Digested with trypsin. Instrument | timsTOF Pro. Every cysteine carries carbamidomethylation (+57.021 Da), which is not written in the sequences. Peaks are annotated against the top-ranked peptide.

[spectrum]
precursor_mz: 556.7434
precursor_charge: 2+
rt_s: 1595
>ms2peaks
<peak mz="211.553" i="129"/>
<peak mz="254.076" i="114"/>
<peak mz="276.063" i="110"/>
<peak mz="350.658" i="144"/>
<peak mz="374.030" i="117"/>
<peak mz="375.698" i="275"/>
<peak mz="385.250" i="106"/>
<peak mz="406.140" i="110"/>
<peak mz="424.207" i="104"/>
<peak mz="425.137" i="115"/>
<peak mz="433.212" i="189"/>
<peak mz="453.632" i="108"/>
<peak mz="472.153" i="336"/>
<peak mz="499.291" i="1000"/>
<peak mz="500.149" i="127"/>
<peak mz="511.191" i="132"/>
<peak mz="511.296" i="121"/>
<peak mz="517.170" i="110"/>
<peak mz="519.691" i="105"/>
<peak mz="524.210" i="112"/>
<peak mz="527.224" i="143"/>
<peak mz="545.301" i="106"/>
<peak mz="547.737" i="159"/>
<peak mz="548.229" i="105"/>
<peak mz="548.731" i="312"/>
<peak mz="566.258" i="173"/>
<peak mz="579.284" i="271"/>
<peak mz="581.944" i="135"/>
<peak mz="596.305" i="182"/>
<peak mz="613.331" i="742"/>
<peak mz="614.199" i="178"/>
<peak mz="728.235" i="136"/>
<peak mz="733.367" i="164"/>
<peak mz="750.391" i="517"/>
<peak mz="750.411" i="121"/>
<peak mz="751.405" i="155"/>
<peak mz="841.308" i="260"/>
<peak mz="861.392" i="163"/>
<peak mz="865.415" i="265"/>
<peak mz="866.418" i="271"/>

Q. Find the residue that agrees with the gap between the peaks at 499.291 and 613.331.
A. The gap amounts to 114.040; the matching residue is asparagine (N) at residue mass 114.043.

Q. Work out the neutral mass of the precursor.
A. The neutral mass is 1111.472 Da, from (m/z − 1.00728) × 2.

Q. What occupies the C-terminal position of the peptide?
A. Arginine, written R.

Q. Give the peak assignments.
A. 385.250 = y3 +LPR | 499.291 = y5 +GG | 613.331 = y6 +N | 750.391 = y7 +H | 375.698 = y7^2 | 865.415 = y8 +D | 433.212 = y8^2 | 500.149 = b4 | 728.235 = b7 +NGG | 841.308 = b8 +L | 596.305 = y6-NH3 | 733.367 = y7-NH3 | 424.207 = y8-H2O^2 | 472.153 = a4 | 547.737 = prec-H2O^2 | 548.229 = prec-NH3^2 | 276.063 = internal CD | 866.418 = y8 isotope

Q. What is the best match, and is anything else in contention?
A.
1. SCDHNGGLPR | 0.99

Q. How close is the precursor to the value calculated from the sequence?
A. Using the theoretical m/z of 556.7487, one obtains an error of -9.6 ppm.

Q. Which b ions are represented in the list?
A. b4, b7 and b8.

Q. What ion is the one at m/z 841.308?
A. The signal at m/z 841.308 is annotated b8: the first 8 residues (SCDHNGGL), charge 1+.

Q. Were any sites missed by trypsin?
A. No missed sites.